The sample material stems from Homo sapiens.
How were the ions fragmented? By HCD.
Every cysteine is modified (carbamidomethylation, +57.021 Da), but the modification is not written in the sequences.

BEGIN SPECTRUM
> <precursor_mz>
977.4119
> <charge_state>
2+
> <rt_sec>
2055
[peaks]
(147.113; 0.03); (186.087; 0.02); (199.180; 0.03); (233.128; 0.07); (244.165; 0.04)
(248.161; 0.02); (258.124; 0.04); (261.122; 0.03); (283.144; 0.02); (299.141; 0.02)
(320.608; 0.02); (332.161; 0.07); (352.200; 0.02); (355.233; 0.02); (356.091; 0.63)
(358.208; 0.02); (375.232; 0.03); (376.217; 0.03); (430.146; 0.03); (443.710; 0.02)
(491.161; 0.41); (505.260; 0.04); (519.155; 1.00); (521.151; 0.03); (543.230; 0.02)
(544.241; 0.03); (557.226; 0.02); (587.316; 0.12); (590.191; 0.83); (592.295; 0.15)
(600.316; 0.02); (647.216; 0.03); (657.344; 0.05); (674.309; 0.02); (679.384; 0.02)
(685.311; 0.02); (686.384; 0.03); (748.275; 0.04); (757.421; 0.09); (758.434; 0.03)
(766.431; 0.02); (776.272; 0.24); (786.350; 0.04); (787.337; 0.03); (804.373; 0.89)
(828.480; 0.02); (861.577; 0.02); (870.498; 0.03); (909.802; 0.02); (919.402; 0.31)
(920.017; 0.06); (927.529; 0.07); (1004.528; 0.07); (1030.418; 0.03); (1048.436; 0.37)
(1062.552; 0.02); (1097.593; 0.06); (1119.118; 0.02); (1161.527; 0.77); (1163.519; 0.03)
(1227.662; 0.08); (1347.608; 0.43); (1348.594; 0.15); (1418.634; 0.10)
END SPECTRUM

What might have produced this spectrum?
CDPYAWLEDPDSEQTK 99%

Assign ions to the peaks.
804.373 [y7+], 1161.527 [y10+], 1347.608 [y11+], 1048.436 [y9+], 919.402 [y8+], 592.295 [y5+], 1418.634 [y12+], 332.161 [internal PYA], 233.128 [internal PY-CO], 505.260 [y4+], 258.124 [internal AW], 261.122 [internal PY], 376.217 [y3+], 787.337 [y7-NH3+], 544.241 [internal WLED], 1030.418 [y9-H2O+], 147.113 [y1+], 674.309 [y11++], 248.161 [y2+], 358.208 [y3-H2O+]